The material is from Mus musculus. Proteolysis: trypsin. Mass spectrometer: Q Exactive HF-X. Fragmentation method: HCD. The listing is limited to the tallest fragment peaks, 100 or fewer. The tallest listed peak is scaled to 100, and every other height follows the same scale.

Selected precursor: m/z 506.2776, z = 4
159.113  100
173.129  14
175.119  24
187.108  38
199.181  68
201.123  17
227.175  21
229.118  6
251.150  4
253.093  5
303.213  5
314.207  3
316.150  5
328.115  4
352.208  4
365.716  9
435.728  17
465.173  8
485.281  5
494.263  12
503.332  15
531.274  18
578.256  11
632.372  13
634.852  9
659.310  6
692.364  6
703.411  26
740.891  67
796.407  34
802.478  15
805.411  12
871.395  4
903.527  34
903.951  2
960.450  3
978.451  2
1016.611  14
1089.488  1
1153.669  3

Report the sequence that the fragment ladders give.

The precursor, m/z 506.2776 with charge state 4+, has neutral mass 2021.081 Da.

y ions: C-terminus first, starting mass water plus a proton (19.018):
y1 175.119: +156.101 = R
y2 303.213: +128.094 = K
y4 503.332: +200.119 = a mass that would fit L/I + S, or T + V
y5 632.372: +129.040 = E
y6 703.411: +71.039 = A
y7 802.478: +99.067 = V
y8 903.527: +101.049 = T
y9 1016.611: +113.084 = L/I
y10 1153.669: +137.058 = H
Step from the final y ion to the whole peptide (MH+): 868.42 = residues left unassigned

Here is the b series, read from the N-terminus and starting from a proton (1.007):
b2 227.175: +226.168 = maybe L/I + L/I
b3 314.207: +87.032 = S

From b 314.207, y 1153.669 and the neutral mass: 555.22 = residues left unassigned

Partial sequence: [gap 226.168]S[gap 555.22]HLTVAE[gap 200.119]KR. Mass does not tell L from I, so L stands for either.

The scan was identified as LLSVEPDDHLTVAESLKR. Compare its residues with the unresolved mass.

226.168: LL, 226.168 by calculation
555.22: VEPDD, 555.218 by calculation
200.119: SL, 200.116 by calculation
Whole peptide: calculated 2021.079 Da, measured 2021.081.

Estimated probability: 99%
What each peak is: int. SV-28 (159.113), a2 (199.181), y13^2+ (740.891), int. SV (187.108), y14-18^2+ (796.407), y8 (903.527), y6 (703.411), y1 (175.119), b2 (227.175), int. LS (201.123), y7 (802.478), y4 (503.332), int. LS-28 (173.129), y9 (1016.611), y5 (632.372), y13^3+ (494.263), y14^2+ (805.411), int. PDDHL (578.256), y11^2+ (634.852), int. PDDH (465.173), int. VE (229.118), y12^2+ (692.364), int. SVE (316.150), int. DH (253.093), y2 (303.213), y6^2+ (352.208), int. HL (251.150), int. PDD (328.115), b3 (314.207), y10 (1153.669)